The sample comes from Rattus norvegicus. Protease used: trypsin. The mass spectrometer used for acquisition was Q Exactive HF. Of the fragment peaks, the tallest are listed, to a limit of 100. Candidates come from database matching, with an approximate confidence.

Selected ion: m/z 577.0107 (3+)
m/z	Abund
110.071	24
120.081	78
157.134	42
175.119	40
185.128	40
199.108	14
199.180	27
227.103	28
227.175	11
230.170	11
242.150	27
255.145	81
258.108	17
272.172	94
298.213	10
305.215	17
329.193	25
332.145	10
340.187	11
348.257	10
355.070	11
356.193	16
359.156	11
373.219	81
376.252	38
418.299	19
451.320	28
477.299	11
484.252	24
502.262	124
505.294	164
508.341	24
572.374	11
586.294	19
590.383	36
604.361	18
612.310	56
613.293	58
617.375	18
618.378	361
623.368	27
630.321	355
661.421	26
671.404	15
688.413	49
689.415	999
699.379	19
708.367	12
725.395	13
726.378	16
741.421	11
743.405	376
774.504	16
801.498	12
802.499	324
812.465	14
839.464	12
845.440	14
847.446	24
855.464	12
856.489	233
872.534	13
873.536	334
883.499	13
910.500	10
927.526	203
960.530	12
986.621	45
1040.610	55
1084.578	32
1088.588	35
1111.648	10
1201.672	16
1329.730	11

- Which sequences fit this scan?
  [+304.2071]-AELALALLQETPR
Confidence: confident

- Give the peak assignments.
  LA-CO internal (157.13), y1 (175.12), LA internal (185.13), TP internal (199.11), LL-CO internal (199.18), LL internal (227.18), LQ internal (242.15), y2-NH3 (255.15), QE internal (258.11), y2 (272.17), LAL internal (298.21), whole tag (305.22), a1 (348.26), y3-NH3 (356.19), QET internal (359.16), y3 (373.22), b1 (376.25), a2 (477.30), y4-H2O (484.25), y4 (502.26), b2 (505.29), a3 (590.38), y11-NH3++ (604.36), y5-H2O (612.31), y5-NH3 (613.29), b3 (618.38), y5 (630.32), a4 (661.42), b4-H2O (671.40), b4 (689.42), y6-H2O (725.40), y6-NH3 (726.38), y6 (743.41), a5 (774.50), b5 (802.50), y7-NH3 (839.46), y7 (856.49), b6 (873.54), y8-NH3 (910.50), y8 (927.53), b7 (986.62), y9 (1040.61), y10 (1111.65)

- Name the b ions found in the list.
  b1, b2, b3, b4, b5, b6 and b7.

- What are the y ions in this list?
  y1, y2, y3, y4, y5, y6, y7, y8, y9 and y10.

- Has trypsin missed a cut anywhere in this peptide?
  None present.